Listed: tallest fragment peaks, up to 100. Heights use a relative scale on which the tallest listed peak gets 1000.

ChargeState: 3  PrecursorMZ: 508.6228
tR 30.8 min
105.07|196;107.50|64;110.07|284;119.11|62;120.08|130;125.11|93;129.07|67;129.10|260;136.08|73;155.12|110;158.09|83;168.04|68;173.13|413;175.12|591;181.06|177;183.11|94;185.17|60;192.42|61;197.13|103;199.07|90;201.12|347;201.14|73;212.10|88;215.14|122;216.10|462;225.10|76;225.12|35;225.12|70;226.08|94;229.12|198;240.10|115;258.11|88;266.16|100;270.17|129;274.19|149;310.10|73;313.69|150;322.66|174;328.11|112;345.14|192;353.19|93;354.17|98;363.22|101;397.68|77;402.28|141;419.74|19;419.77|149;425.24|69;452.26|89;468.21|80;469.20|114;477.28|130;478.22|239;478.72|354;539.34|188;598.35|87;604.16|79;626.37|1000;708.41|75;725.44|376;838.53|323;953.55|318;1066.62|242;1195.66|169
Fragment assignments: y(1) +R = 175.12; y(2) +V = 274.19; y(3) +K = 402.28; y(4) +H = 539.34; y(4)^2 = 270.17; y(5) +S = 626.37; y(5)^2 = 313.69; y(6) +V = 725.44; y(6)^2 = 363.22; y(7) +L = 838.53; y(7)^2 = 419.77; y(8) +D = 953.55; y(8)^2 = 477.28; y(9) +L = 1066.62; y(10)^2 +E = 598.35; b(2) +LS = 201.12; y(1)-17 = 158.09; y(6)-17 = 708.41; b(2)-18 = 183.11; a(2) = 173.13; int SQ = 216.10; int SH = 225.10; int LD = 229.12; int QE-18 = 240.10; int QE = 258.11; int HK = 266.16; int SQE = 345.14; int SHK = 353.19; int VSHK = 452.26; Imm-H = 110.07
Top candidate: LSQELDLVSHKVR
Assignment confidence: 99%
Calculated mass: 1522.8467 Da; Error: -0.1 ppm; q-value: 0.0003; Order not shown by the fragments: L1-S2

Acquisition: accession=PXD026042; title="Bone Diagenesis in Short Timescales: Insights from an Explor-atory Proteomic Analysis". The sample was prepared from Rattus rattus. The digest was prepared with trypsin. Instrument for these spectra: Q Exactive HF.